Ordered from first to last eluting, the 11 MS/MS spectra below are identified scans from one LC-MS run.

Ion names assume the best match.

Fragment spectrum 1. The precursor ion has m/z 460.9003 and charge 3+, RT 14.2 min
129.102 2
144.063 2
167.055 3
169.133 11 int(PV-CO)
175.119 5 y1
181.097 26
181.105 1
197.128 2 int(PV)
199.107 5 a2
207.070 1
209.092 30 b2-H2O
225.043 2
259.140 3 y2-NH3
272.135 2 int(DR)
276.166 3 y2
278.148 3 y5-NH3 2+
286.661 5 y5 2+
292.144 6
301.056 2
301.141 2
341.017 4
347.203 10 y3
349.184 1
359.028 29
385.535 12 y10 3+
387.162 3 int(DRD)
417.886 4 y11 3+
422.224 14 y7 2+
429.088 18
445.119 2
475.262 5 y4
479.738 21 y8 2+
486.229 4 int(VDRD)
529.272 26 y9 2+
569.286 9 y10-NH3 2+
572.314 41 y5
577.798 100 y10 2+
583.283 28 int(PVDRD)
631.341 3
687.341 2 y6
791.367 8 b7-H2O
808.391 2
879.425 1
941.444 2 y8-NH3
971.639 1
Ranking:
1. EPPVDRDPQATR (0.99)
Mods: none | Cleavages seen: 11 of 11 | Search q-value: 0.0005 | Measured neutral mass: 1379.679 Da

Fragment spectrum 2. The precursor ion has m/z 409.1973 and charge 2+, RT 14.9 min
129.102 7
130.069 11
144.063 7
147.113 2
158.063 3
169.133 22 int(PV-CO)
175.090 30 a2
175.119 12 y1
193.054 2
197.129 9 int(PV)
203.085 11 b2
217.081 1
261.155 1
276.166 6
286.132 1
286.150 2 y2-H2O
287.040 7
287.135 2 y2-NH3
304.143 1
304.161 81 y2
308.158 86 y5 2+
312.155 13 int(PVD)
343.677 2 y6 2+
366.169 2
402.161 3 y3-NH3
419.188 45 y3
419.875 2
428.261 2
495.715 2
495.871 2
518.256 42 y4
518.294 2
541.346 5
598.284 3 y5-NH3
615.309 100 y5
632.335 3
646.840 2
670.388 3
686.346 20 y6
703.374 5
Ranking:
1. MAPVDER (0.99)
Mods: none | Cleavages seen: 6 of 6 | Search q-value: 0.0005 | Measured neutral mass: 816.380 Da

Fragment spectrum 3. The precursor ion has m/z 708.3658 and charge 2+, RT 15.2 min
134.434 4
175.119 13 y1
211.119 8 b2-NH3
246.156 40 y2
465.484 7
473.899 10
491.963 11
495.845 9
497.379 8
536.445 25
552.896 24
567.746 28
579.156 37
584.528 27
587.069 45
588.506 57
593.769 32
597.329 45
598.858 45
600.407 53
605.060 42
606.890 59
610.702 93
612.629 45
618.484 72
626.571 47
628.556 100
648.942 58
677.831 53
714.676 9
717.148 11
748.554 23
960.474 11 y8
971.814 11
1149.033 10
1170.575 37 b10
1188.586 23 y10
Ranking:
1. ARVEELQQSEAR (0.90)
Mods: none | Cleavages seen: 4 of 11 | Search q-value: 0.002 | Measured neutral mass: 1414.717 Da

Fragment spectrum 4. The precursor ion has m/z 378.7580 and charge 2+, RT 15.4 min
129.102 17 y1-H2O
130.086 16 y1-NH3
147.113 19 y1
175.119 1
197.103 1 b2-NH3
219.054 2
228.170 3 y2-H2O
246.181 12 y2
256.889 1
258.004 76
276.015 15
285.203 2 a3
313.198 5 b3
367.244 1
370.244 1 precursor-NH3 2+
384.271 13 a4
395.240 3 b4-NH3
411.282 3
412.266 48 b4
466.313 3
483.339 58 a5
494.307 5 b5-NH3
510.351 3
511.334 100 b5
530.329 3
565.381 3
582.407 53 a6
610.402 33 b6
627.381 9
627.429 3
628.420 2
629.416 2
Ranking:
1. RGVVVVK (0.95)
Mods: none | Cleavages seen: 4 of 6 | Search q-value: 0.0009 | Measured neutral mass: 755.501 Da

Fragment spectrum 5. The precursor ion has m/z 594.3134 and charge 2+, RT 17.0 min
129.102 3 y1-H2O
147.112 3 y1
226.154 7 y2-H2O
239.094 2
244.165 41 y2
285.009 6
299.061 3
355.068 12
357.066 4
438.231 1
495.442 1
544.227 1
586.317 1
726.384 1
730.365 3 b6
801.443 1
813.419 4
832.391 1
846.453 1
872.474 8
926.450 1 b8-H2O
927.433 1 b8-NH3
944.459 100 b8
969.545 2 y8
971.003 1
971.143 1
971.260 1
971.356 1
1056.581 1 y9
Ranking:
1. MSNQLRVDPK (0.99)
Mods: none | Cleavages seen: 5 of 9 | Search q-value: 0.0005 | Measured neutral mass: 1186.612 Da

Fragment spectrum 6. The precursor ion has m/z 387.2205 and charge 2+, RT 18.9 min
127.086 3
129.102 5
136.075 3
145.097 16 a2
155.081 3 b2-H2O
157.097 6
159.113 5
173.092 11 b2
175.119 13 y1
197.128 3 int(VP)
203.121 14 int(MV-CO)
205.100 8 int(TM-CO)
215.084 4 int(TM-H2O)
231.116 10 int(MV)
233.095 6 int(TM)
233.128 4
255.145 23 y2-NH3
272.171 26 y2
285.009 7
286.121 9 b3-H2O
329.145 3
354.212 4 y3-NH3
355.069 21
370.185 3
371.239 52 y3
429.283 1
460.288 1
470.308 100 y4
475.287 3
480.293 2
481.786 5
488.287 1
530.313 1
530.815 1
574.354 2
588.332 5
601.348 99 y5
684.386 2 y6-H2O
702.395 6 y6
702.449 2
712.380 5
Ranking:
1. ATMVVPR (0.99)
Mods: none | Cleavages seen: 6 of 6 | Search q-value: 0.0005 | Measured neutral mass: 772.426 Da

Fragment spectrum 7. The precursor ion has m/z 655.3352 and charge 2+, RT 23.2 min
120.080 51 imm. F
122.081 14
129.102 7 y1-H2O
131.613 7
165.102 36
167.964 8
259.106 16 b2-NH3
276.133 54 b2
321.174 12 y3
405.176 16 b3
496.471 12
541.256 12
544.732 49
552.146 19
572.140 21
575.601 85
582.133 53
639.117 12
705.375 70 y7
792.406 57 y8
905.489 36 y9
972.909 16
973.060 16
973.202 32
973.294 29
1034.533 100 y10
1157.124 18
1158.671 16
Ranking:
1. FQELSPSSLSSK (0.90)
Mods: none | Cleavages seen: 5 of 11 | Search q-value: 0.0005 | Measured neutral mass: 1308.656 Da

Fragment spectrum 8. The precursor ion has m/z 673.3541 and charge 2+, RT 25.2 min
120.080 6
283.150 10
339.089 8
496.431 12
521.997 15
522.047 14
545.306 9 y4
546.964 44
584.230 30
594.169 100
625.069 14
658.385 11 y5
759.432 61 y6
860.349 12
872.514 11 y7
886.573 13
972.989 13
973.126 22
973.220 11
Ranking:
1. ETDQITLEQLR (0.90)
Mods: none | Cleavages seen: 4 of 10 | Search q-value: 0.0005 | Measured neutral mass: 1344.694 Da

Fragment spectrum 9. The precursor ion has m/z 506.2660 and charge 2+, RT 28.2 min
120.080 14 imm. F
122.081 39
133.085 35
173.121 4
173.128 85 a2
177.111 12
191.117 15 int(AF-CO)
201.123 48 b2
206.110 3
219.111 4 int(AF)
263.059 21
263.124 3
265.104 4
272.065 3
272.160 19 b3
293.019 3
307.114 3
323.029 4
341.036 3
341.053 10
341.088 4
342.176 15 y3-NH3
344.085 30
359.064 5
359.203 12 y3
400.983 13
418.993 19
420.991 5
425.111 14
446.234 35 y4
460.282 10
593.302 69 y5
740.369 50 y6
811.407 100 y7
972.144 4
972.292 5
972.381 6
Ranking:
1. SLAFFSPSR (0.99)
Mods: none | Cleavages seen: 5 of 8 | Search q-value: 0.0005 | Measured neutral mass: 1010.517 Da

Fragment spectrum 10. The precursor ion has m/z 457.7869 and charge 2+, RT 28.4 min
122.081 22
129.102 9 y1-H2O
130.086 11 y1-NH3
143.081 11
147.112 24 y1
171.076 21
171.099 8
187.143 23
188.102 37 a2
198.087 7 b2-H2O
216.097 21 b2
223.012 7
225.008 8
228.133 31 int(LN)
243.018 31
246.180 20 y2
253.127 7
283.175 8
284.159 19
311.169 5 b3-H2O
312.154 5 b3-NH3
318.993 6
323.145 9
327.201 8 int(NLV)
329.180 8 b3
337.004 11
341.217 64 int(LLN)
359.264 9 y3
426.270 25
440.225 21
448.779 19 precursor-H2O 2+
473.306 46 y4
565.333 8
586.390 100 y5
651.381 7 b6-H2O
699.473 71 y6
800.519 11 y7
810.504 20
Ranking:
1. NTLLNLVK (0.99)
Mods: none | Cleavages seen: 7 of 7 | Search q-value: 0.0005 | Measured neutral mass: 913.559 Da

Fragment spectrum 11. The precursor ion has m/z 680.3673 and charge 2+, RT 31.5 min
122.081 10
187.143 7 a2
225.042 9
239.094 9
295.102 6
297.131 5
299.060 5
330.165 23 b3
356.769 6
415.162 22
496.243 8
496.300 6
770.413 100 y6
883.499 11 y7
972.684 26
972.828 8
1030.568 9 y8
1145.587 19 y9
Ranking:
1. TLDFLPLEQQR (0.90)
Mods: none | Cleavages seen: 4 of 10 | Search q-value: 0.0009 | Measured neutral mass: 1358.720 Da

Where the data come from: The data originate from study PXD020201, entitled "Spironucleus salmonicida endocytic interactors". The material is from Spironucleus salmonicida. The sample: extract: native anti-HA co-immunoprecipitation eluate. Digested with trypsin. Note that the instrument was Orbitrap Fusion Lumos.